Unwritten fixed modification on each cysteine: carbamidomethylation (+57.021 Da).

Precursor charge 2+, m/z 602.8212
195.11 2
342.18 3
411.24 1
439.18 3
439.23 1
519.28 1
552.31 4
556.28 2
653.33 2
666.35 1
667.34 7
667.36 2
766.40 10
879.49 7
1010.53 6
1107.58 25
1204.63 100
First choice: PPMIVDLYTR, firm, 99%
Monoisotopic mass: 1203.6322 Da
Mass error: -3.6 ppm
Share of listed intensity explained: 96%
Bond coverage: 7 of 9
Source protein: Glutaminase (glsA, B2UL96)
Residues: 188-197
Cleavage: one end was not made by the enzyme
Residues whose order the peaks leave open: Y8-R10
Fragment assignments: b_2+ (195.11) | internal-PMI (342.18) | a_4+ (411.24) | b_4+ (439.23) | y_4+ (552.31) | internal-PMIVD (556.28) | b_6+ (653.33) | y_5+ (667.34) | b_7+ (766.40) | y_7+ (879.49) | y_8+ (1010.53) | y_9+ (1107.58) | precursor+ (1204.63)

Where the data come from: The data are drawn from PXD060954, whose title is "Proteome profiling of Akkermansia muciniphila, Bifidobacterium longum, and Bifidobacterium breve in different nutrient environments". Origin (species): Akkermansia muciniphila ATCC BAA-835. Recorded for this sample: strain: ATCC BAA-835; treatment: monoculture; medium: BHI base medium; material: cell pellet; time: 24 h. Proteolytic enzyme: trypsin. Acquisition was done on timsTOF Pro.